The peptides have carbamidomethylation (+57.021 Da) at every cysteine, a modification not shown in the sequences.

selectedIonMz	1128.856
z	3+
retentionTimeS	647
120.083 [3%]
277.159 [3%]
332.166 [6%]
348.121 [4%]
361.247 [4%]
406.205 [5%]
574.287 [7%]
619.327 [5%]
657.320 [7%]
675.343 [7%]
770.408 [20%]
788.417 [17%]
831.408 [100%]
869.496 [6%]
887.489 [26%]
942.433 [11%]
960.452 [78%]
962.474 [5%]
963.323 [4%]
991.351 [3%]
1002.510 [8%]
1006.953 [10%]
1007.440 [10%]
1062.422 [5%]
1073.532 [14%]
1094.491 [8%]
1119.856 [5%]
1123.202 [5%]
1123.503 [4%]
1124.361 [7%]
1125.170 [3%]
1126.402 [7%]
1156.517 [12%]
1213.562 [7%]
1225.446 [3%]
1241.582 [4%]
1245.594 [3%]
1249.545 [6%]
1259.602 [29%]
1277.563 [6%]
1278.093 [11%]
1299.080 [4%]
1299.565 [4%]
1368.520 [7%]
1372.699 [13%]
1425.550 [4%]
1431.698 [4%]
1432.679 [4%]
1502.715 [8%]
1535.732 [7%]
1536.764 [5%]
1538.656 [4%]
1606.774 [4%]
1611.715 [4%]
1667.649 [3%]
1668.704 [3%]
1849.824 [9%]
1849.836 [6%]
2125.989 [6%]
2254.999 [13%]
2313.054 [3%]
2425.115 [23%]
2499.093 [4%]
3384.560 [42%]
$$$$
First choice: ALM[+15.9949]IETIVDQDDAAM[+15.9949]EAYLEGIEPDEETIK (99%)
Modified residues: oxidation on M3 and oxidation on M15
Theoretical neutral mass: 3383.5524 Da
Intensity explained: 73%
Cleavages seen: 18 of 29
Measured neutral mass: 3383.546 Da
Order not fixed by the main ion series: A1-M3, I4-E5, Q10-D11, D12-A14, M15-E16, P24-D25, T28-K30
Fragment matches: y7 (831.41) | y8 (960.45) | precursor (3384.56) | y11 (1259.60) | b8 (887.49) | b22 (2425.12) | b7-H2O (770.41) | b7 (788.42) | y9 (1073.53) | b20 (2255.00) | y12 (1372.70) | y8-H2O (942.43) | b17 (1849.82) | b14 (1502.72) | b9 (1002.51) | b5 (574.29) | b6 (675.34) | b6-H2O (657.32) | y13 (1535.73) | y22++ (1249.55) | b19 (2125.99) | b8-H2O (869.50) | b3 (332.17) | precursor-NH3+++ (1123.20) | y5 (619.33) | y11-H2O (1241.58) | int AM[+15.9949]E (348.12) | y3 (361.25) | y23++ (1299.08) | y14 (1606.77) | b11 (1245.59)

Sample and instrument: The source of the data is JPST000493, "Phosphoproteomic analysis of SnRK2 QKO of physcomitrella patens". Phosphopeptide analysis by LC-MS/MS on a TripleTOF 5600; identification with Mascot and label-free quantification with Skyline. Digestion was done with trypsin. Data were collected on TripleTOF 5600.